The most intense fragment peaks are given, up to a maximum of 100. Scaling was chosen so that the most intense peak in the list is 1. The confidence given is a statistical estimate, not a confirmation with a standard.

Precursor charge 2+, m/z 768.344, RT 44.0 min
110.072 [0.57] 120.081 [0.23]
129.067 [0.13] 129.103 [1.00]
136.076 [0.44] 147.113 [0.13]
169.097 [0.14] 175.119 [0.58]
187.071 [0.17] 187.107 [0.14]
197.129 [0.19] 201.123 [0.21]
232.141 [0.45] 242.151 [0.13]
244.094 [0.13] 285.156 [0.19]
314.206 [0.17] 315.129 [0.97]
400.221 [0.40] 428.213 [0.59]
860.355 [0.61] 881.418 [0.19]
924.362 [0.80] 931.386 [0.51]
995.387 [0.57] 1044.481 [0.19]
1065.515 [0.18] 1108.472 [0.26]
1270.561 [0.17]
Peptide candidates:
1. AGADIIAPSDM[Oxidation]MDGR 55%
2. AGADIIAPSDMM[Oxidation]DGR 45%
These differ only in where the modification sits.
Precursor neutral mass: 1534.673 Da
Interpreted peaks, assuming the first:
  129.067 b2
  169.097 AP internal
  175.119 y1
  187.071 AD internal
  232.141 y2
  244.094 GAD internal
  315.129 b4
  400.221 a5
  428.213 b5
  860.355 y8-CH4SO
  924.362 y8
  931.386 y9-CH4SO
  995.387 y9
  1044.481 y10-CH4SO
  1108.472 y10

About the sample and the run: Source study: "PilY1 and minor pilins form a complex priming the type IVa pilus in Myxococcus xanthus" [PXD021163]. organism=Myxococcus xanthus DK 1622. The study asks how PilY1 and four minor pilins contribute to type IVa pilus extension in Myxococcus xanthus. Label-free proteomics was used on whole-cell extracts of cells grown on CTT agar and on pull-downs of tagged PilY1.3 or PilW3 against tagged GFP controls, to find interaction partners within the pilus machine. Conditions of this sample: strain: DK1622 derivative. The peptides come from proteins digested with trypsin. For these measurements the instrument was Q Exactive.